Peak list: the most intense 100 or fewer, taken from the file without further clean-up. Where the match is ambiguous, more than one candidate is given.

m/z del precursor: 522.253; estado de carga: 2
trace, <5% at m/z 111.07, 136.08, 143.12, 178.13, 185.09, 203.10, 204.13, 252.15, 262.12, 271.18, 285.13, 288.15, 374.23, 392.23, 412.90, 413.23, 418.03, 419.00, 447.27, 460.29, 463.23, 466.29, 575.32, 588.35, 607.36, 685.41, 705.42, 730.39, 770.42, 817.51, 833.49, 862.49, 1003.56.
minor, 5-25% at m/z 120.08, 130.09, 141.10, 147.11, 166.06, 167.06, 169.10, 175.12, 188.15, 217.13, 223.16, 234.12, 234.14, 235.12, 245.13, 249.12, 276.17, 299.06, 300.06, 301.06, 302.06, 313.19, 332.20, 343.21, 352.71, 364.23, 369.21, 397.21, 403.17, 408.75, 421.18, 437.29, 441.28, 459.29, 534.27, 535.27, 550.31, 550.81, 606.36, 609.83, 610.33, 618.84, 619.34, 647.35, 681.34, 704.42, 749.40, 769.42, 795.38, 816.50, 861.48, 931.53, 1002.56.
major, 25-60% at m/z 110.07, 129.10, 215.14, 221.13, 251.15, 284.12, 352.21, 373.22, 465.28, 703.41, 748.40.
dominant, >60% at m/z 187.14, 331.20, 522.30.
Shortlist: {"TFNFAC(cam)VGK": 0.90}
Modified residues: carbamidomethylation on C6
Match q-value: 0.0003
Species: Phaffia rhodozyma
Measured neutral mass: 1042.491 Da
Residues whose order the peaks leave open: T1-F2, C6-V7
Annotated peaks: 120.08 is immonium F, 129.10 is y1-H2O, 130.09 is y1-NH3, 147.11 is y1, 204.13 is y2, 221.13 is a2, 249.12 is b2, 463.23 is y4, 534.27 is y5, 535.27 is y5 M+1, 681.34 is y6, 795.38 is y7

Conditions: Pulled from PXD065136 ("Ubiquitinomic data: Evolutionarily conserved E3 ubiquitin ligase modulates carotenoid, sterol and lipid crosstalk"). Source species: Phaffia rhodozyma. Conditions of this sample: strain: CBS 6938; material: cells; time: 12 h culture; extract: K-ε-GG ubiquitin remnant peptide enrichment. The peptides result from digestion with trypsin. Instrument: Q Exactive HF-X; fragmentation: HCD.